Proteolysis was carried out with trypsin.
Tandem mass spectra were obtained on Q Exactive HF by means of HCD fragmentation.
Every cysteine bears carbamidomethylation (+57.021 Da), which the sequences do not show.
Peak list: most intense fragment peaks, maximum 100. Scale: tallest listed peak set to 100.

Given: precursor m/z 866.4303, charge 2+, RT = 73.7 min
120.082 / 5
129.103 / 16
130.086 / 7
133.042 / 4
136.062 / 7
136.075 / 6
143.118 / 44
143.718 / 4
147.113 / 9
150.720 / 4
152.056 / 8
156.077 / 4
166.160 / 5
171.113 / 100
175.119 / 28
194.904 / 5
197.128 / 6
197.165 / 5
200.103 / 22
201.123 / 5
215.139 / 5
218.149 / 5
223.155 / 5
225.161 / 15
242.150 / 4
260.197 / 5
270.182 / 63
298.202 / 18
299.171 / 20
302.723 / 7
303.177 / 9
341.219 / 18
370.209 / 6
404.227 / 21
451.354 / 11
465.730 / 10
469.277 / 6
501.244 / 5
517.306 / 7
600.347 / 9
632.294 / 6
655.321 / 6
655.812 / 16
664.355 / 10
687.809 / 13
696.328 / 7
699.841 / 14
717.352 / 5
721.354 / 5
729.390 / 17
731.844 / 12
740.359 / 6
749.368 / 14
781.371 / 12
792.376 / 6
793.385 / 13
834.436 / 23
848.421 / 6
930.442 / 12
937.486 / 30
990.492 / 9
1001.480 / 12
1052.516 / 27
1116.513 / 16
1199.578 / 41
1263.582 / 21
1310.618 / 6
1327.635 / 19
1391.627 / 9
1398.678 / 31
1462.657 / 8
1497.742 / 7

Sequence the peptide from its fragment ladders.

The neutral mass is 1730.846 Da for the 2+ precursor at m/z 866.4303.

y series, read from the C-terminus, beginning at water plus a proton (19.018):
y1 175.119: +156.101 = R
y2 303.177: +128.058 = Q
y3 404.227: +101.050 = T
y4 517.306: +113.079 = L/I
y5 664.355: +147.049 = M(+15.99)
y6 793.385: +129.030 = E
y7 930.442: +137.057 = H
y8 1001.480: +71.038 = A
y9 1116.513: +115.033 = D
y10 1263.582: +147.069 = F
y11 1391.627: +128.045 = Q
y12 1462.657: +71.030 = A
Delta mass, final y ion to intact peptide (MH+): 269.20 = a gap that fits L/I + R (order open)

The b series goes from the N-terminus, and its starting value is a proton (1.007):
b2 171.113: +170.106 = a gap that fits A + V, or G + L/I (order open)
b3 270.182: +99.069 = V
b4 341.219: +71.037 = A
b5 469.277: +128.058 = Q

These singly charged ions give only part of the sequence: <gap 170.106>VAQFDAHEM(+15.99)LTQR. I and L are not distinguished.

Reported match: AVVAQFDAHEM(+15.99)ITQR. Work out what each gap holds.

The gap of 170.106 is AV, calculated 170.106.
The peptide's calculated mass is 1730.841 Da.

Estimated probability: 99%
Explained peaks: immonium F 120.08, a2 143.12, b2 171.11, y1 175.12, int. IT-H2O 197.13, int. AQ 200.10, int. IT 215.14, b3 270.18, int. VAQ 299.17, y2 303.18, b4 341.22, y3 404.23, y7++ 465.73, b5 469.28, y8++ 501.24, y4 517.31, y5-CH4SO 600.35, y10++ 632.29, b12-H2O++ 655.81, y5 664.36, y11-NH3++ 687.81, y11++ 696.33, y12-CH4SO++ 699.84, y6-CH4SO 729.39, y12++ 731.84, y13++ 781.37, y6 793.39, precursor-CH4SO++ 834.44, y7 930.44, y8-CH4SO 937.49, y8 1001.48, y9-CH4SO 1052.52, y9 1116.51, y10-CH4SO 1199.58, y10 1263.58, b12-H2O 1310.62, y11-CH4SO 1327.64, y11 1391.63, y12-CH4SO 1398.68, y12 1462.66, y13-CH4SO 1497.74